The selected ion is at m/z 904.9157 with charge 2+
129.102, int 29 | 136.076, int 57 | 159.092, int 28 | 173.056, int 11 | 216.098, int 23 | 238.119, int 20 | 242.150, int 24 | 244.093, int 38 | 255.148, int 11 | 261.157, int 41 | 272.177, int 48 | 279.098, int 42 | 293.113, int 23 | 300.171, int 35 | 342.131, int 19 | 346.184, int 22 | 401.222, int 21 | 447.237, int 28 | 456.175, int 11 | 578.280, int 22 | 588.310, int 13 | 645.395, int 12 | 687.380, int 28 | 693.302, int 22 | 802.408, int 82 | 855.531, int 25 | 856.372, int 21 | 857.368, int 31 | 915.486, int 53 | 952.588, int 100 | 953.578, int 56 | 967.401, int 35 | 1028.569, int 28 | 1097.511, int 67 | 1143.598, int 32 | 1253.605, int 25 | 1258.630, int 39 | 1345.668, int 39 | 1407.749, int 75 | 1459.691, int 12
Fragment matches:
  136.08 imm(Y)
  279.10 b_2
  346.18 y_3
  588.31 y_5
  687.38 y_6
  802.41 y_7
  915.49 y_8
  1028.57 y_9
  1143.60 y_10
  1258.63 y_11
  1345.67 y_12
  1459.69 y_13
First choice: YDANSDDLIDVIEGNR
Match confidence: 0.99
Theoretical neutral mass: 1807.8224 Da
Mass error: -3.1 ppm
Intensity explained: 33%
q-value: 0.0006
Observed mass: 1807.817 Da
Order not shown by the fragments: Y1-D2, I12-E13, G14-R16

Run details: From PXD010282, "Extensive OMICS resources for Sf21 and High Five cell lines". Species listed for the study: Spodoptera frugiperda and Trichoplusia ni. Sample conditions: strain: High Five; material: cells; extract: tryptic peptides, high pH reversed-phase prefractionated; method: MaxQuant Andromeda peak list, HCD FTMS. The proteins underwent trypsin digestion. Multiply charged fragments may be listed at their singly charged m/z, since the data were charge-deconvoluted.